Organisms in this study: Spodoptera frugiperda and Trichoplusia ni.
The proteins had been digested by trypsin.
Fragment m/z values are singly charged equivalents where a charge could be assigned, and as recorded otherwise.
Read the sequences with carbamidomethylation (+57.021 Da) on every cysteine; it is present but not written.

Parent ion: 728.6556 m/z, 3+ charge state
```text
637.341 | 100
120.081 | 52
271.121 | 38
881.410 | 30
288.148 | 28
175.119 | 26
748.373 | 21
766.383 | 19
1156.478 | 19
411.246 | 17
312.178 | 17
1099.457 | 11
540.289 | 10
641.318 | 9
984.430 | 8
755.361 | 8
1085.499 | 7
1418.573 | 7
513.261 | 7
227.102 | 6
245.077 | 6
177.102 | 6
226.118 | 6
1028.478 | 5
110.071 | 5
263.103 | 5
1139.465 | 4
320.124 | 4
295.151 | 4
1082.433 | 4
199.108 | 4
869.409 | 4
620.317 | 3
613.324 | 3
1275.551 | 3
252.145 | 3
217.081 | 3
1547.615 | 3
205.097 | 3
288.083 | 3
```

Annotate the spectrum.
y5 at 637.34 | F immonium at 120.08 | b2-NH3 at 271.12 | y7 at 881.41 | b2 at 288.15 | y1 at 175.12 | y6-H2O at 748.37 | y6 at 766.38 | b11 at 1156.48 | y3 at 411.25 | y2 at 312.18 | b10 at 1099.46 | y4 at 540.29 | b5 at 641.32 | b9 at 984.43 | b6 at 755.36 | y9 at 1085.50 | b13 at 1418.57 | b4 at 513.26 | EP internal at 227.10 | DE internal at 245.08 | GF-CO internal at 177.10 | PQ internal at 226.12 | y8 at 1028.48 | H immonium at 110.07 | FD internal at 263.10 | DGF internal at 320.12 | y2-NH3 at 295.15 | b10-NH3 at 1082.43 | EP-CO internal at 199.11 | b8 at 869.41 | y5-NH3 at 620.32 | a5 at 613.32 | DE-CO internal at 217.08 | b14 at 1547.62 | GF internal at 205.10 | GDD internal at 288.08

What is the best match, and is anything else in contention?
1. MRPQQNGGDDGFDEPEVHR | 0.99

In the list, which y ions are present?
y1, y2, y3, y4, y5, y6, y7, y8 and y9.

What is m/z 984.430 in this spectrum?
The annotation at m/z 984.430 is b9, which stands for the first 9 residues (MRPQQNGGD), charge 1+.